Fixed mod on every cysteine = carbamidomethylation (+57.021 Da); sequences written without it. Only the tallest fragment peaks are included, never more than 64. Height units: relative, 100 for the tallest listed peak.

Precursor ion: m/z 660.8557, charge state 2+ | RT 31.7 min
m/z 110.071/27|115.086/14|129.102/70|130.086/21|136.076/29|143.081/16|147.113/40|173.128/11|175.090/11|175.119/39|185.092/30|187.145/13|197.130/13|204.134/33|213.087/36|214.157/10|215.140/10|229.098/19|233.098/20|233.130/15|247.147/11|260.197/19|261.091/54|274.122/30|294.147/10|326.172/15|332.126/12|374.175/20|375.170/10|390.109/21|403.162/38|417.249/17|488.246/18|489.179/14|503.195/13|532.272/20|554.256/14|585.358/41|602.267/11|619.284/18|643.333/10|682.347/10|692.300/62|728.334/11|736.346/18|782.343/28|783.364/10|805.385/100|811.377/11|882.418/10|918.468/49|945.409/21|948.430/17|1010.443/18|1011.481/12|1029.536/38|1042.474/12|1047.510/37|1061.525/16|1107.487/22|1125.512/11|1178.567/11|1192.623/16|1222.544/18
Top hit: KYSEEVPDILK
Certainty: confident, 99%
Molecular formula: C60H97N13O20
Calculated monoisotopic mass: 1319.6973 Da
Mass error: -0.3 ppm
Explained intensity: 24%
Bond coverage: 6 of 10
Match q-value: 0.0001
Taxon: Bos taurus
Precursor neutral mass: 1319.697 Da
Residues whose order the peaks leave open: S3-V6, P7-D8
Peak assignments:
147.113	y1
260.197	y2
585.358	y5
1029.536	y9
1192.623	y10
736.346	b6
948.430	b8
1061.525	b9
129.102	y1-H2O
130.086	y1-NH3
619.284	b5-H2O
136.076	imm Y
Another precursor seems to contribute: AAMEIICDNVGK/2 at m/z 660.82, with b2 143.081, y2 204.134, b3 274.122, b4 403.162, y5 532.272, y6 692.300, y7 805.385, y8 918.468, y9 1047.510

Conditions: Derived from Bos taurus. Experimental condition: strain: Holstein; material: rumen epithelium. Digestion: trypsin. MS/MS on Q Exactive HF, fragmentation by HCD.